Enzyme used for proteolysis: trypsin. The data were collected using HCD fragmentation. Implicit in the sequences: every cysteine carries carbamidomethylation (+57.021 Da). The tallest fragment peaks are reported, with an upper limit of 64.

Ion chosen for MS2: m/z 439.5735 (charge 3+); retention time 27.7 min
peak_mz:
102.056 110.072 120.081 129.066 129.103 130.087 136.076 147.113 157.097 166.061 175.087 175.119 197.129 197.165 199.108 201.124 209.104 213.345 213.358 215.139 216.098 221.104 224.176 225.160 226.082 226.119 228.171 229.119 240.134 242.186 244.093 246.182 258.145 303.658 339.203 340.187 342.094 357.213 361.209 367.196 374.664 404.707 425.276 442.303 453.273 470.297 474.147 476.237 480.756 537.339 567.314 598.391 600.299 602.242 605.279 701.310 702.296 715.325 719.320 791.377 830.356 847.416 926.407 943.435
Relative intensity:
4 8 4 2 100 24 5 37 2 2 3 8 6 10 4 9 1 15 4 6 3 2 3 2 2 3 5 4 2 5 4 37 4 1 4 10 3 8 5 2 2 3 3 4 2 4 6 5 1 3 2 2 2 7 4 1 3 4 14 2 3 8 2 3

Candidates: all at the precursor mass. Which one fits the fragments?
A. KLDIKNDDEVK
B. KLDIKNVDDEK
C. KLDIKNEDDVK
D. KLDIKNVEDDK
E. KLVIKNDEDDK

C

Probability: 0.99
Annotated peaks: y(1)-H2O+ 129.103, y(1)+ 147.113, y(2)+ 246.182, y(1)-NH3+ 130.087, y(6)+ 719.320, b(3)-NH3+ 340.187, b(3)+ 357.213, y(7)+ 847.416, internal NEDD 474.147, y(2)-H2O+ 228.171, b(2)+ 242.186, y(4)+ 476.237, y(3)+ 361.209, b(3)-H2O+ 339.203, y(5)+ 605.279, b(4)+ 470.297, a(4)+ 442.303, imm(E) 102.056, b(2)-H2O+ 224.176, y(6)-NH3+ 702.296, b(5)+ 598.391, b(2)-NH3+ 225.160, b(4)-NH3+ 453.273, y(8)++ 480.756, y(6)-H2O+ 701.310